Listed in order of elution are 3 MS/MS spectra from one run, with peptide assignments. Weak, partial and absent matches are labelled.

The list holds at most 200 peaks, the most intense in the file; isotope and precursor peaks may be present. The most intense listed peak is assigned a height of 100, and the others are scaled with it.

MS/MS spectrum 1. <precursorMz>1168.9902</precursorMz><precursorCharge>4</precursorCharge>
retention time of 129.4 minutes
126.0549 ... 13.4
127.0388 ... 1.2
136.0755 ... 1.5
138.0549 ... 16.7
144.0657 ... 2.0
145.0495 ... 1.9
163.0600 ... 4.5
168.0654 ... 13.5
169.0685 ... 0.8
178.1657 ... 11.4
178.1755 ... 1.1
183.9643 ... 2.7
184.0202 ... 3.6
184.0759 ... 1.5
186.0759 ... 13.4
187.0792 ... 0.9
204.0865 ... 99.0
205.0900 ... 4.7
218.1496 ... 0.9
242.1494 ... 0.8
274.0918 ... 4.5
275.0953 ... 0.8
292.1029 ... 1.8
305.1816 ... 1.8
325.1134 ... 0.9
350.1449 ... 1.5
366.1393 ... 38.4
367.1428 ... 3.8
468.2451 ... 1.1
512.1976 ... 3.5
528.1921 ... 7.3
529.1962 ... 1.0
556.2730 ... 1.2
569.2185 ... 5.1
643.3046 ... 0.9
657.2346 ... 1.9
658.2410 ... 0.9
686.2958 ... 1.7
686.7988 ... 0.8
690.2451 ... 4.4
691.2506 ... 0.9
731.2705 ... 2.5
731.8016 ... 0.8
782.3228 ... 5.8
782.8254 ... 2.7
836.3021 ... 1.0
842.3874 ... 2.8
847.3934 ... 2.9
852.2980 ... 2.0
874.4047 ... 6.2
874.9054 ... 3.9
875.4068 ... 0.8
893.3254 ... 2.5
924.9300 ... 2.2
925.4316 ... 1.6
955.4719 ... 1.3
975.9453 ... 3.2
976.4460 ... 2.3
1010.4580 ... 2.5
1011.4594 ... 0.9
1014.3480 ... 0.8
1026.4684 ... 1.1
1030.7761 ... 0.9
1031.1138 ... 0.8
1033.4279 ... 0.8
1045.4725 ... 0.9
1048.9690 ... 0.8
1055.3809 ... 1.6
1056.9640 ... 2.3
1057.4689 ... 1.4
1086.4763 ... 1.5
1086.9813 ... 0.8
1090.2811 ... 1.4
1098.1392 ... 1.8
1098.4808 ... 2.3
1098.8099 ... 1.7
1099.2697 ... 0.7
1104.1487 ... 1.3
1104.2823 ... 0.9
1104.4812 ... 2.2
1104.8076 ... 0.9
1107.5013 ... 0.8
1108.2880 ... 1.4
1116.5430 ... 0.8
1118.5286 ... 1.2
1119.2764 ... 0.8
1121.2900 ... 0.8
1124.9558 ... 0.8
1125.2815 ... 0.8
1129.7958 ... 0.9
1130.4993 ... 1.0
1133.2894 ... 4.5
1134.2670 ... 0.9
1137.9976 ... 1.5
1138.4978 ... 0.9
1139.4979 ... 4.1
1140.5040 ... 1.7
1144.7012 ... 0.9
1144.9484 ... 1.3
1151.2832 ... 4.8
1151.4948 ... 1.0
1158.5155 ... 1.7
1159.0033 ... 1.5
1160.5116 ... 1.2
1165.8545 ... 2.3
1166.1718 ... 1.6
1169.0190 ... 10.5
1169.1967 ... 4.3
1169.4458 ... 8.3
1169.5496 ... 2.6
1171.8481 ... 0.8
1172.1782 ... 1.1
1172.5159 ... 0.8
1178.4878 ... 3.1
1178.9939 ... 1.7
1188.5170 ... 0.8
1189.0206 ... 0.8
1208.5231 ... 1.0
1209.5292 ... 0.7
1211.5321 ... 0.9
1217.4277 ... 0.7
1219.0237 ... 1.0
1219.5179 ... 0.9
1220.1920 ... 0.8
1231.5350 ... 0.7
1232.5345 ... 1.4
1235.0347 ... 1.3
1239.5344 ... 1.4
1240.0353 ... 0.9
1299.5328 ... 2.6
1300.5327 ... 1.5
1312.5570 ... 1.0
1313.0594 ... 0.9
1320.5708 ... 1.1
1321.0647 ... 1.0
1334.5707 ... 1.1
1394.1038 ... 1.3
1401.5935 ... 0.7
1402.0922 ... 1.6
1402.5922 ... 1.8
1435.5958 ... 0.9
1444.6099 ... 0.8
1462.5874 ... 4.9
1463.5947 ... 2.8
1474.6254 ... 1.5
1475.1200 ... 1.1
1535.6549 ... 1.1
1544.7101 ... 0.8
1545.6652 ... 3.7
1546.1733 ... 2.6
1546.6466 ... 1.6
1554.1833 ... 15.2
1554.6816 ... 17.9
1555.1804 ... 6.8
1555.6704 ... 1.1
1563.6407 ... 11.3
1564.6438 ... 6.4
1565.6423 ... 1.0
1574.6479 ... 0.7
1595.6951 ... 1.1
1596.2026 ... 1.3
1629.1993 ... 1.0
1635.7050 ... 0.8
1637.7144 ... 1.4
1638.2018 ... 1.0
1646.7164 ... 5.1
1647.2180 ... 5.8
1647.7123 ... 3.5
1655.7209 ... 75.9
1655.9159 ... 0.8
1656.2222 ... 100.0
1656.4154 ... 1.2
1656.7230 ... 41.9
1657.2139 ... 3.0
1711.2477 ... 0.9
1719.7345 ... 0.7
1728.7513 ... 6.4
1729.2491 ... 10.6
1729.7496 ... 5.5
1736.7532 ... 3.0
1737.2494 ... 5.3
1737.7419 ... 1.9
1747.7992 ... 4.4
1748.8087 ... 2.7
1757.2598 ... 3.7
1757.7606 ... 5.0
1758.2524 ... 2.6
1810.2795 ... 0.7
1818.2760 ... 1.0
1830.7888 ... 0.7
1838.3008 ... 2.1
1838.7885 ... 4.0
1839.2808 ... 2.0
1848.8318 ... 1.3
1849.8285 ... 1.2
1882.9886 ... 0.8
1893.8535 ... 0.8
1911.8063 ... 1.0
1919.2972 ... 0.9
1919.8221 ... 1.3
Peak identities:
1656.22 → Y1++ iso1
204.09 → oxonium HexNAc
1655.72 → Y1++
1656.72 → Y1++ iso2
366.14 → oxonium HexHexNAc
1554.68 → Y0++ iso1
138.05 → oxonium HexNAc fragment
1554.18 → Y0++
168.07 → oxonium HexNAc-2H2O
186.08 → oxonium HexNAc-H2O
1563.64 → b13
1729.25 → Y1+Fuc++ iso1
528.19 → oxonium Hex2HexNAc
1555.18 → Y0++ iso2
1564.64 → b13 iso1
1728.75 → Y1+Fuc++
1729.75 → Y1+Fuc++ iso2
1757.76 → Y2++ iso1
1462.59 → b12
205.09 → oxonium HexNAc iso1
1139.50 → b10
1838.79 → Y3++ iso1
367.14 → oxonium HexHexNAc iso1
1757.26 → Y2++
512.20 → oxonium HexHexNAcFuc
1657.21 → Y1++ iso3
847.39 → b8
1463.59 → b12 iso1
1299.53 → b11
1758.25 → Y2++ iso2
1010.46 → b9
1104.48 → Y1+++ iso1
1838.30 → Y3++
144.07 → oxonium HexNAc fragment
1839.28 → Y3++ iso2
305.18 → y3
1140.50 → b10 iso1
136.08 → immonium Y
1300.53 → b11 iso1
1104.15 → Y1+++
556.27 → b5
1535.65 → a13
468.25 → y4
1555.67 → Y0++ iso3
529.20 → oxonium Hex2HexNAc iso1
1565.64 → b13 iso2
1104.81 → Y1+++ iso2
1011.46 → b9 iso1
187.08 → oxonium HexNAc-H2O iso1
169.07 → oxonium HexNAc-2H2O iso1
Likeliest peptide: LQAQDSGFYEC[Carbamidomethyl]YTPSTDTQYLGNYSAK plus an N-glycan near 1566 Da; its composition is open - probable

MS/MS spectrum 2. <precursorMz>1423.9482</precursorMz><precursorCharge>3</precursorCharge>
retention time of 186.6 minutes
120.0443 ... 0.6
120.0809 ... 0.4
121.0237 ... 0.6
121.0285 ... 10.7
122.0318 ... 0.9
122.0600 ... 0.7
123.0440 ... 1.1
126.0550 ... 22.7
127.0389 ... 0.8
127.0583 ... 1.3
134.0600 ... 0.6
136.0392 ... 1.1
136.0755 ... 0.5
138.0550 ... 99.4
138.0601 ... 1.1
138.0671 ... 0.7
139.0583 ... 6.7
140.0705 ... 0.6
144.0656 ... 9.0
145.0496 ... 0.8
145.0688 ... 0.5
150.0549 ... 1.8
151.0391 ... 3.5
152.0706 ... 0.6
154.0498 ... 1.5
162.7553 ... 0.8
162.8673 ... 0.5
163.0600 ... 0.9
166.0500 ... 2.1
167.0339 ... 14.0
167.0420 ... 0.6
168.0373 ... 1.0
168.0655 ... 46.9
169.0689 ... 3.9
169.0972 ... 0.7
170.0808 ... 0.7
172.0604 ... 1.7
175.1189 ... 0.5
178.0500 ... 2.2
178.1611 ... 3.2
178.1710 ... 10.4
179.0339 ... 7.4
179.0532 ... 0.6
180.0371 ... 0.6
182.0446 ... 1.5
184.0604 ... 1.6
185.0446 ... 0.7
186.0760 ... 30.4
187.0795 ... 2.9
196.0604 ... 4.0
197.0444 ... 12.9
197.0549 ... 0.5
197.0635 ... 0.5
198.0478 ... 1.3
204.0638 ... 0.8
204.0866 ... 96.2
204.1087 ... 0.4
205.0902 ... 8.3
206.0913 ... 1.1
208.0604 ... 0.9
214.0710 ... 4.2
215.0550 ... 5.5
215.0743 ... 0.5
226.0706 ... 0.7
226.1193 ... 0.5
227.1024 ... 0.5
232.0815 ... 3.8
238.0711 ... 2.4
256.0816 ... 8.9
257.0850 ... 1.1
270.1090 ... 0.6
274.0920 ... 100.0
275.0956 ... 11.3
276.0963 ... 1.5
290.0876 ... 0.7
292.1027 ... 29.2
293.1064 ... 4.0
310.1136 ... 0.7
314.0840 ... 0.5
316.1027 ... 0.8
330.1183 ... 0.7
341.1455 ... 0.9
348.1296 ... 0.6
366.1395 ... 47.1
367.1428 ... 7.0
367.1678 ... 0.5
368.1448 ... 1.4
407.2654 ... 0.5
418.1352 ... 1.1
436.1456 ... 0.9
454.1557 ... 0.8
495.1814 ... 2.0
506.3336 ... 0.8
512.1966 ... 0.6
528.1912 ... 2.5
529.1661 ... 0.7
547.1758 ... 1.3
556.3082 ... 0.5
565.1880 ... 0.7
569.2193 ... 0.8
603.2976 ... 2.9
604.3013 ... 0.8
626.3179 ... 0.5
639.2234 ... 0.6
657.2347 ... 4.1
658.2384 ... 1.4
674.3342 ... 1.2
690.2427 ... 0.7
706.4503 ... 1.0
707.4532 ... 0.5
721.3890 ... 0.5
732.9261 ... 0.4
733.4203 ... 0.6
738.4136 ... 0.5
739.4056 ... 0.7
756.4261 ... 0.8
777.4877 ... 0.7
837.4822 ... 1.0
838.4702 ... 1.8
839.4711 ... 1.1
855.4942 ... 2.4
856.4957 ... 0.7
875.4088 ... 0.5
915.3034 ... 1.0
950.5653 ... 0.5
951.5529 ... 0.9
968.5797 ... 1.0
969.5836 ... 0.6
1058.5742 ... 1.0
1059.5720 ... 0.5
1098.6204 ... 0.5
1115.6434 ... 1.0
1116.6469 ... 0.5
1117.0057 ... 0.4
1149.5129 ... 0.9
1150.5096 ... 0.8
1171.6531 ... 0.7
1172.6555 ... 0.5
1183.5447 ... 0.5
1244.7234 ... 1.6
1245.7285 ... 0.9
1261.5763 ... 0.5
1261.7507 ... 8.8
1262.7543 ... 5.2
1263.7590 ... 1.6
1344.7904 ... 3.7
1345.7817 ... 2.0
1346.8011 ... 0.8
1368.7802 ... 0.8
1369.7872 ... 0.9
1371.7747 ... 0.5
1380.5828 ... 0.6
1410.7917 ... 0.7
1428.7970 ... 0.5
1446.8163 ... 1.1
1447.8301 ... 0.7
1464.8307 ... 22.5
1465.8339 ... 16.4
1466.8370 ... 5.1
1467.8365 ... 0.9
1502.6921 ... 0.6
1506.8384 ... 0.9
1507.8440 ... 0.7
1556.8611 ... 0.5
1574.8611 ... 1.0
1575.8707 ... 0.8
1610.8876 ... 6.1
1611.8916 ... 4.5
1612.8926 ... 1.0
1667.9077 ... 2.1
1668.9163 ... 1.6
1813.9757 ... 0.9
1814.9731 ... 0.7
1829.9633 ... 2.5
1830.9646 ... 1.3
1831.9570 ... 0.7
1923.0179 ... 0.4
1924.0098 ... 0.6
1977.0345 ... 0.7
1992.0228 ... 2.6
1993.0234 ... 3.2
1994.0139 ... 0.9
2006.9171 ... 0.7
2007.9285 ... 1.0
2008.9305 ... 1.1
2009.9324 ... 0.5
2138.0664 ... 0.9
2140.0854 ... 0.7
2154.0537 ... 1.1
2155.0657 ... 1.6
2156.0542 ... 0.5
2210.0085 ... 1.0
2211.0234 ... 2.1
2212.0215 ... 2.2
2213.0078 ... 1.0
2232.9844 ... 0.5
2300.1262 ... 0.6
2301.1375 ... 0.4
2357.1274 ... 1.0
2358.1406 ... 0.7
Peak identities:
274.09 → oxonium NeuAc-H2O
138.06 → oxonium HexNAc fragment
204.09 → oxonium HexNAc
366.14 → oxonium HexHexNAc
168.07 → oxonium HexNAc-2H2O
186.08 → oxonium HexNAc-H2O
292.10 → oxonium NeuAc
1464.83 → Y1
1465.83 → Y1 iso1
275.10 → oxonium NeuAc-H2O iso1
144.07 → oxonium HexNAc fragment
1261.75 → Y0
205.09 → oxonium HexNAc iso1
367.14 → oxonium HexHexNAc iso1
139.06 → oxonium HexNAc fragment iso1
1610.89 → Y1+Fuc
1262.75 → Y0 iso1
1466.84 → Y1 iso2
1611.89 → Y1+Fuc iso1
657.23 → oxonium HexHexNAcNeuAc
293.11 → oxonium NeuAc iso1
169.07 → oxonium HexNAc-2H2O iso1
1993.02 → Y4 iso1
187.08 → oxonium HexNAc-H2O iso1
1992.02 → Y4
528.19 → oxonium Hex2HexNAc
1829.96 → Y3
855.49 → b9
1667.91 → Y2
838.47 → b9-NH3
1263.76 → Y0 iso2
1668.92 → Y2 iso1
2155.07 → Y5 iso1
276.10 → oxonium NeuAc-H2O iso2
368.14 → oxonium HexHexNAc iso2
658.24 → oxonium HexHexNAcNeuAc iso1
1830.96 → Y3 iso1
206.09 → oxonium HexNAc iso2
2154.05 → Y5
839.47 → b9-NH3 iso1
706.45 → y6
1612.89 → Y1+Fuc iso2
837.48 → b9-H2O
968.58 → b10
1994.01 → Y4 iso2
1467.84 → Y1 iso3
1831.96 → Y3 iso2
856.50 → b9 iso1
969.58 → b10 iso1
2156.05 → Y5 iso2
707.45 → y6 iso1
145.07 → oxonium HexNAc fragment iso1
Likeliest peptide: LGVTN[Glycan:HexNAc5Hex6Fuc1NeuAc3]ASLVLFK as its M+1 isotope - probable
Bond coverage: 3 of 11
Protein's organism: Mus musculus

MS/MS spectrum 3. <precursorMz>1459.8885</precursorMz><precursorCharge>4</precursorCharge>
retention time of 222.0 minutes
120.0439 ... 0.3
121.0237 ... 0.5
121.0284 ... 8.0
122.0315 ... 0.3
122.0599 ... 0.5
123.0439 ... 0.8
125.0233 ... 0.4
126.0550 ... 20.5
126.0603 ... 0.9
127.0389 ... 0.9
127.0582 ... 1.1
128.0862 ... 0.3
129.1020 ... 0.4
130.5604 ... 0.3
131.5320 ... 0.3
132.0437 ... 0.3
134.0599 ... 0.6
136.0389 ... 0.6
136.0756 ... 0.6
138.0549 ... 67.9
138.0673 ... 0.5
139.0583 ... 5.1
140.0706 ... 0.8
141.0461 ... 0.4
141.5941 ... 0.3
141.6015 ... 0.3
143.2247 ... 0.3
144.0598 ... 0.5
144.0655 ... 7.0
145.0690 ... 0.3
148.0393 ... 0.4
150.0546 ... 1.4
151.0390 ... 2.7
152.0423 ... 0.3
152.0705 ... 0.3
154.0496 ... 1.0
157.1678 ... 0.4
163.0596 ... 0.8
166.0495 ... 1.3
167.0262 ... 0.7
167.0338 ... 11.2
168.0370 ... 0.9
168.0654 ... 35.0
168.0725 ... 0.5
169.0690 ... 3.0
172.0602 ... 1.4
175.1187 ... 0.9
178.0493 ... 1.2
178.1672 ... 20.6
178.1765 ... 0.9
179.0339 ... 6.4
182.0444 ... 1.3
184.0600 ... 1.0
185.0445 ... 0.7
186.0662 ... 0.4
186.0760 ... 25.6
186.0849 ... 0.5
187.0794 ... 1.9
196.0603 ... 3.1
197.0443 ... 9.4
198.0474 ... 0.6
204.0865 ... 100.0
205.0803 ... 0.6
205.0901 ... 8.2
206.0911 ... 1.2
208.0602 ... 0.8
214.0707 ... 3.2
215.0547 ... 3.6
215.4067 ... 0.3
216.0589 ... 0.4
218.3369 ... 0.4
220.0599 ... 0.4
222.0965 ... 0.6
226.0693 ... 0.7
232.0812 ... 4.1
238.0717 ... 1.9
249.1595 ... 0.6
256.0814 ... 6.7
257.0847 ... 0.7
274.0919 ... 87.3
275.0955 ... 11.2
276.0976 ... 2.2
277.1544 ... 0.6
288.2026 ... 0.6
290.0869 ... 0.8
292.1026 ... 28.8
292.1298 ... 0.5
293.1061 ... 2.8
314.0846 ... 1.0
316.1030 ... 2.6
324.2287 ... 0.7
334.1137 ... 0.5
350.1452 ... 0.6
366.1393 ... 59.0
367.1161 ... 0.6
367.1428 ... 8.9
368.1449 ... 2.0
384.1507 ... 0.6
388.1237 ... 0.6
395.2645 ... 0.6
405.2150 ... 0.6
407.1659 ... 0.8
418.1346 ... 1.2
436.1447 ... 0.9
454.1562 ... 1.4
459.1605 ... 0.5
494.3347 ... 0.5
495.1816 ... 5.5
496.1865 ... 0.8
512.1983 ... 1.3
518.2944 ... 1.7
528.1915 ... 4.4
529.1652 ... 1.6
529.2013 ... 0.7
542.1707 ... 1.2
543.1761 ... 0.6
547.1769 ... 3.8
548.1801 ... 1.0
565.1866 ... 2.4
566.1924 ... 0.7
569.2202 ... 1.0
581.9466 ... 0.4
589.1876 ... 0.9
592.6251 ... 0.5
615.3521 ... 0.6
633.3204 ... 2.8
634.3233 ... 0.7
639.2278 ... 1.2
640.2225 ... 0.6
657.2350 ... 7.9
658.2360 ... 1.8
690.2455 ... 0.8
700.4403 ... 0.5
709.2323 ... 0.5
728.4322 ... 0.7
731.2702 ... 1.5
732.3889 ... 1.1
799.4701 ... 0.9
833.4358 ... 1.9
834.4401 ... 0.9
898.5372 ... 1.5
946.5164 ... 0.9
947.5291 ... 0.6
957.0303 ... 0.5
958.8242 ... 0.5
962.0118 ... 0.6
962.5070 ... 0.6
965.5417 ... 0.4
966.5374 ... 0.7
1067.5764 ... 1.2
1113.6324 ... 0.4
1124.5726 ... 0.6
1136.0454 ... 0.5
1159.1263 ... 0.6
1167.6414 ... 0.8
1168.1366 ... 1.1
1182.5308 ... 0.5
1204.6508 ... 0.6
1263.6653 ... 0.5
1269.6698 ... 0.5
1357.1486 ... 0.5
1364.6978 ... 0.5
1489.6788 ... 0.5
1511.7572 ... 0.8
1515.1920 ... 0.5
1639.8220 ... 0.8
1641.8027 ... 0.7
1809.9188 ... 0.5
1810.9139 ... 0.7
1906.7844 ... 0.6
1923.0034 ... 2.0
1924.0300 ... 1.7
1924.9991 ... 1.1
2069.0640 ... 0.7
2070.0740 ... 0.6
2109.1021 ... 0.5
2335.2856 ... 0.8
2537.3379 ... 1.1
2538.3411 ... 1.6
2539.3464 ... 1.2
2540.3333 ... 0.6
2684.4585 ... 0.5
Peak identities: no assignments
Likeliest peptide: no reliable match

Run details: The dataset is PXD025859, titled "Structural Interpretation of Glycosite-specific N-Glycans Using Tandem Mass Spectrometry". Conditions of this sample: organism: Mus musculus; material: brain; treatment: untreated; extract: C18 desalting, MAX then HILIC glycopeptide enrichment. Proteins were proteolysed with trypsin. The instrument in this experiment was Orbitrap Fusion Lumos; ions were fragmented by HCD.